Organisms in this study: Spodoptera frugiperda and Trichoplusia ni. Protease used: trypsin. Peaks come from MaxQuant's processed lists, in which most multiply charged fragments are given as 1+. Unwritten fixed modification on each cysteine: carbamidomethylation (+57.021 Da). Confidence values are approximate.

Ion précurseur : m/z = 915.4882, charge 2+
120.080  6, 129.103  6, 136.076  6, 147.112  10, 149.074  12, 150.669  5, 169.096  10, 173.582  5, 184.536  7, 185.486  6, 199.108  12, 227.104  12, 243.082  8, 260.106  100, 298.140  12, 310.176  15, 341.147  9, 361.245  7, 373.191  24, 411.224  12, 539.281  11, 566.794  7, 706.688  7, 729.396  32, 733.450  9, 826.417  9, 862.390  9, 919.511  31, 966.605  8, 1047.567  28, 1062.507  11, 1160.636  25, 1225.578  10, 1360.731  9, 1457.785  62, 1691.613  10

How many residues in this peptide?
17 amino acid residues.

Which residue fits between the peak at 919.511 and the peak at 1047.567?
That is a gap of 128.056, so it matches glutamine (Q) (residue mass 128.059).

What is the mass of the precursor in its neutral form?
Using (m/z − 1.00728) × 2, the mass is 1828.962 Da.

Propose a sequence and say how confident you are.
MQLPAELQADTATVLTK
Est. probability: 99%

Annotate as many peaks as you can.
y_1-H2O 129.103; y_1 147.112; int(PA) 169.096; b_2-NH3 243.082; b_2 260.106; int(PAE) 298.140; y_3 361.245; b_3 373.191; int(LPAE) 411.224; int(PAELQ) 539.281; y_14++ 729.396; y_7 733.450; y_9 919.511; y_10 1047.567; y_13 1360.731; y_14 1457.785

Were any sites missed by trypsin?
No site was missed.

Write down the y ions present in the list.
y1, y3, y7, y9, y10, y13 and y14.